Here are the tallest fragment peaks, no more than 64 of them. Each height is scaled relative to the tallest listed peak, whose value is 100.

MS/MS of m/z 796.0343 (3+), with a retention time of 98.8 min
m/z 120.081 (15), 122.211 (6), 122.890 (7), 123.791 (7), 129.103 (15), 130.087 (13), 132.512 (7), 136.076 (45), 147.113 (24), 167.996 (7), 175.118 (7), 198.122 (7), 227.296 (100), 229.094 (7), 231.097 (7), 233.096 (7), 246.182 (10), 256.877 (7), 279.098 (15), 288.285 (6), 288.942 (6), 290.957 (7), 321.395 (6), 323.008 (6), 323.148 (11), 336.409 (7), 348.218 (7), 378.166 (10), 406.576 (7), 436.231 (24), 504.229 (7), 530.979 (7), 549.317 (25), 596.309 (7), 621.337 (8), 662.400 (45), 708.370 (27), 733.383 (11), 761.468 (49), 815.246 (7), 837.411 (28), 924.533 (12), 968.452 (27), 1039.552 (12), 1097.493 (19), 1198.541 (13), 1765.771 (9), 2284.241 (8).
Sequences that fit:
  GAHGIIIVYDC(mmts)TEMESFNNVK [firm, 99%]
Modifications: methylthio (MMTS) blocking on C11
Molecular formula: C103H160N26O33S3
Mass error: +0.3 ppm
Explained intensity: 64%
Bond coverage: 15 of 20
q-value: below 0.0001
Protein: Ras-related protein RABD1 (RABD1, Q9ZRE2)
Protein positions: 80-100
Taxon: Arabidopsis thaliana
Fragment matches: 120.08 -> immonium F, 129.10 -> y_1-18, 130.09 -> y_1-17, 136.08 -> immonium Y, 147.11 -> y_1, 229.09 -> int NN, 231.10 -> int TE, 246.18 -> y_2, 279.10 -> int YD, 323.15 -> b_4, 378.17 -> int VYD, 436.23 -> b_5, 549.32 -> b_6, 621.34 -> y_5, 662.40 -> b_7, 708.37 -> y_6, 761.47 -> b_8, 837.41 -> y_7, 924.53 -> b_9, 968.45 -> y_8, 1039.55 -> b_10, 1097.49 -> y_9, 1198.54 -> y_10, 1765.77 -> b_16

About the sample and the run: In terms of species, the sample is from Arabidopsis thaliana. Experimental condition: strain: Col-0; material: seedlings, 7-day-old; extract: streptavidin pull-down of biotinylated proteins, on-bead trypsin digest. Protease used: trypsin. Acquisition details: instrument Orbitrap Exploris 480, fragmentation HCD.